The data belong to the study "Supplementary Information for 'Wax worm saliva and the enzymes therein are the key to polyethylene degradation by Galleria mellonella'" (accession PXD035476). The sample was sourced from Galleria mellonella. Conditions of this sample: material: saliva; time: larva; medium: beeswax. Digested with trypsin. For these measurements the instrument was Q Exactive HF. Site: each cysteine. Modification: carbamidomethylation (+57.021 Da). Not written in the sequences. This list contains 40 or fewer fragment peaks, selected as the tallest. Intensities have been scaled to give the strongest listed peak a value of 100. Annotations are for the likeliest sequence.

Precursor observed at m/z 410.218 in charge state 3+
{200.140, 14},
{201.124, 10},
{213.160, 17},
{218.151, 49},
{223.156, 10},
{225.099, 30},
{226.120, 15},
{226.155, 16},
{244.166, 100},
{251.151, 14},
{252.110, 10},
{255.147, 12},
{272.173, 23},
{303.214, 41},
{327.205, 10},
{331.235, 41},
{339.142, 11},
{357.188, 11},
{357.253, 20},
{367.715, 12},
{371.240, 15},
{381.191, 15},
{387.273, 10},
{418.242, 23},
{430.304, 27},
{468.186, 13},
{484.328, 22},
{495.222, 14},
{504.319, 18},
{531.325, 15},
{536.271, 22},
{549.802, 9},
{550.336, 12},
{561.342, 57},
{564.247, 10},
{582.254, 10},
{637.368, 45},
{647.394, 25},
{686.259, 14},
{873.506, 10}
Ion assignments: 218.151 = y_2+, 331.235 = y_3+, 430.304 = y_4+, 200.140 = y_2-H2O+, 686.259 = b_6+, 201.124 = y_2-NH3+, 873.506 = y_8+
Top candidate: MSHNESLVLAK
Reliability: 0.99
Other candidates: nothing close
Molecular formula: C52H89N15O17S
Share of listed intensity explained: 19%
Bond coverage: 5 of 10
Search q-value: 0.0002
Species: Galleria mellonella
Stretches of unproven order: M1-H3, N4-S6, A10-K11